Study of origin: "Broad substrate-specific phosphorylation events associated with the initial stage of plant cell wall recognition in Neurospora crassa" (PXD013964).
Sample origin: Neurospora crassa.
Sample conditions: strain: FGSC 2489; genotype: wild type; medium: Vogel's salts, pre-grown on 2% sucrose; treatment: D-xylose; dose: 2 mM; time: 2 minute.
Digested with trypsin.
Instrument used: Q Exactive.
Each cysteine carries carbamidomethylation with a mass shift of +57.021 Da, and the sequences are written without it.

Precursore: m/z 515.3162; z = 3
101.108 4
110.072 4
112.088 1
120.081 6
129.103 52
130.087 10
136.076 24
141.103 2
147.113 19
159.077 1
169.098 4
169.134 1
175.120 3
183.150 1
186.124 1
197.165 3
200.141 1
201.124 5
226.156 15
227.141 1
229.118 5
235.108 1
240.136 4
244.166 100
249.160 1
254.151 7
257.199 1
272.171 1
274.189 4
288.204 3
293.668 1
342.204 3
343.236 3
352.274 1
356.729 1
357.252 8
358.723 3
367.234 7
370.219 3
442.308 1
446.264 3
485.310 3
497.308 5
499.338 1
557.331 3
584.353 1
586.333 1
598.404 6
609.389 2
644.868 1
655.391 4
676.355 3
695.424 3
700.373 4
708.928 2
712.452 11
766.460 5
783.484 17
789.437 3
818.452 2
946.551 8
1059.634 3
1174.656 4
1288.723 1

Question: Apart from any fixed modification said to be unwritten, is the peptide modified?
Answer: The answer is no.

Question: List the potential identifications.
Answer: KKLDLYANVRPVK
Confidence in the match: good

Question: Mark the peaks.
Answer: 147.113 y1 +K | 343.236 y3 +PV | 499.338 y4 +R | 712.452 y6 +NV | 356.729 y6(2+) | 783.484 y7 +A | 1059.634 y9 +LY | 1174.656 y10 +D | 257.199 b2 +KK | 129.103 b2(2+) | 485.310 b4 +LD | 598.404 b5 +L | 946.551 b8 +YAN | 130.087 y1-NH3 | 695.424 y6-NH3 | 766.460 y7-NH3 | 352.274 b3-H2O | 101.108 a1 | 201.124 internal LD-CO | 229.118 internal LD | 235.108 internal YA | 342.204 internal LDL | 370.219 internal NVR | 112.088 imm(R-NH3) | 136.076 imm(Y)

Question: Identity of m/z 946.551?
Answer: That peak, m/z 946.551, is b8: the first 8 residues (KKLDLYAN), charge 1+.

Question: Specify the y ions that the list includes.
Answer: y1, y3, y4, y6, y7, y9 and y10.